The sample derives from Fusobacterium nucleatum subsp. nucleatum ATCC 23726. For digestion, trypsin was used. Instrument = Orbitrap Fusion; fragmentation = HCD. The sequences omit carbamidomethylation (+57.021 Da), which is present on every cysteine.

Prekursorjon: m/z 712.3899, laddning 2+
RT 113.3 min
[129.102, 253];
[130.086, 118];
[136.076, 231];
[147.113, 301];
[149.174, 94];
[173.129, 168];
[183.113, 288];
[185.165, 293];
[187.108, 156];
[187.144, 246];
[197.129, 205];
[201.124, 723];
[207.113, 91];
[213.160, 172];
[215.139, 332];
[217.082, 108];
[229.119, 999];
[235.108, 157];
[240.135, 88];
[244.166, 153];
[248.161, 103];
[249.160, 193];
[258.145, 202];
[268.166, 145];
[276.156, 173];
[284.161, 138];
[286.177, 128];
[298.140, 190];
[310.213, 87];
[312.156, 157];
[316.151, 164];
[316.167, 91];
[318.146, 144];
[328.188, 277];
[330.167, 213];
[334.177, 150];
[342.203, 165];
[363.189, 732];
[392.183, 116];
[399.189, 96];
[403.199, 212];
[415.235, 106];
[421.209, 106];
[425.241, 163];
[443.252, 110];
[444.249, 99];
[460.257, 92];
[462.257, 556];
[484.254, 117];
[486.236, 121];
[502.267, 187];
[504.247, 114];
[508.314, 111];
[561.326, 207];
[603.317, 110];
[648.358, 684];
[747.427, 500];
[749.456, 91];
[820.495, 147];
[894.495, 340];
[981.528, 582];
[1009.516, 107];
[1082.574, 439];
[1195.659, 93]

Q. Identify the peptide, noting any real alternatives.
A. LDLTSFVSVVSEK
Confidence in the match: 99%

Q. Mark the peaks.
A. 147.113 y1 +K, 276.156 y2 +E, 363.189 y3 +S, 462.257 y4 +V, 561.326 y5 +V, 648.358 y6 +S, 747.427 y7 +V, 894.495 y8 +F, 981.528 y9 +S, 1082.574 y10 +T, 1195.659 y11 +L, 229.119 b2 +LD, 342.203 b3 +L, 443.252 b4 +T, 129.102 y1-H2O, 130.086 y1-NH3, 258.145 y2-H2O, 444.249 y4-H2O, 316.167 y6-NH3²⁺, 425.241 b4-H2O, 201.124 a2, 187.108 internal VS, 187.144 internal LT-CO, 197.129 internal LT-H2O, 207.113 internal SF-CO, 215.139 internal LT, 217.082 internal SE, 235.108 internal SF, 268.166 internal VSV-H2O, 286.177 internal VSV, 298.140 internal VSE-H2O, 312.156 internal DLT-H2O, 316.151 internal VSE, 330.167 internal DLT, 334.177 internal SFV, 421.209 internal SFVS

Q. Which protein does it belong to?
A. Transport energizing protein, ExbD/TolR family (HMPREF0397_1029, D5RCU4), residues 89 to 101.

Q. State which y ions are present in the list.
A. y1, y2, y3, y4, y5, y6, y7, y8, y9, y10 and y11.